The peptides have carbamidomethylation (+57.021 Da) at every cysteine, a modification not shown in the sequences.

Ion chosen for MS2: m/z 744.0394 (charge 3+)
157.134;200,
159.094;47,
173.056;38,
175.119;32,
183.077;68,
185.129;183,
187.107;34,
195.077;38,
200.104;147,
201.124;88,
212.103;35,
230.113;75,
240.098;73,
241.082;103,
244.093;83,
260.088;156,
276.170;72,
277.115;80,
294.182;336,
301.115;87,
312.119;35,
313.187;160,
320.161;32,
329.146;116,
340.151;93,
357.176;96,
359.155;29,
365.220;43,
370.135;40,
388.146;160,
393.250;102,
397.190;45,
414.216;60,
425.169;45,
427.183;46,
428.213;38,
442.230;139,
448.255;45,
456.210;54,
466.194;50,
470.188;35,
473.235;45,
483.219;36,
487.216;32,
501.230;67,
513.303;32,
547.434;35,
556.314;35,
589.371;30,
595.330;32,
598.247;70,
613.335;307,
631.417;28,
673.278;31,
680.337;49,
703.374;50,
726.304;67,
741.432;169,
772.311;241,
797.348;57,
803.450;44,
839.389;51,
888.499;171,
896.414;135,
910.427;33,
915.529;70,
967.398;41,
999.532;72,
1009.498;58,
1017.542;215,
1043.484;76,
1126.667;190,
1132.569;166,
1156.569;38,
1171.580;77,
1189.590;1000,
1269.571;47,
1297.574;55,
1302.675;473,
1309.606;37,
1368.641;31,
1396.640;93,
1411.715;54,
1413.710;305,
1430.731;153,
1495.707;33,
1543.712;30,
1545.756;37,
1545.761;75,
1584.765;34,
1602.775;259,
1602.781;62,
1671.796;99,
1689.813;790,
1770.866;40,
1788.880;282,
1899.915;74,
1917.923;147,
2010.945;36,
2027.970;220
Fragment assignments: 294.182: y2 | 393.250: y3 | 556.314: y4 | 613.335: y5 | 741.432: y6 | 888.499: y7 | 1017.542: y8 | 1132.569: y9 | 1189.590: y10 | 1302.675: y11 | 1430.731: y12 | 1545.756: y13 | 1602.781: y14 | 1689.813: y15 | 1788.880: y16 | 1917.923: y17 | 185.129: b2 | 313.187: b3 | 442.230: b4 | 276.170: y2-H2O | 999.532: y8-H2O | 1171.580: y10-H2O | 1413.710: y12-NH3 | 1584.765: y14-H2O | 1671.796: y15-H2O | 1770.866: y16-H2O | 1899.915: y17-H2O | 2027.970: y18-H2O | 910.427: b9-H2O | 157.134: a2 | 173.056: int. GD | 187.107: int. VS | 200.104: int. AQ | 244.093: int. DQ | 260.088: int. SGD | 301.115: int. GDQ | 320.161: int. GYV | 329.146: int. AQE | 357.176: int. QEV | 359.155: int. VSGD | 388.146: int. SGDQ | 428.213: int. AQEV | 448.255: int. KGYV
Sequence: LAQEVSGDQLGDEFKGYVFK (prob. 99%)
Modifications: none | Theoretical neutral mass: 2229.0954 Da | Mass error: +0.5 ppm | Matched intensity: 67% | Bond coverage: 17 of 19 | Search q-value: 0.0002 | Measured neutral mass: 2229.096 Da | Residues the ladder does not order: L1-A2, F19-K20

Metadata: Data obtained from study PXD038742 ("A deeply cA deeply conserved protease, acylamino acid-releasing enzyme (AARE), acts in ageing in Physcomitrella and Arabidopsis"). Sample details: organism: Physcomitrella patens. The proteins underwent trypsin digestion. Acquisition was done on Q Exactive.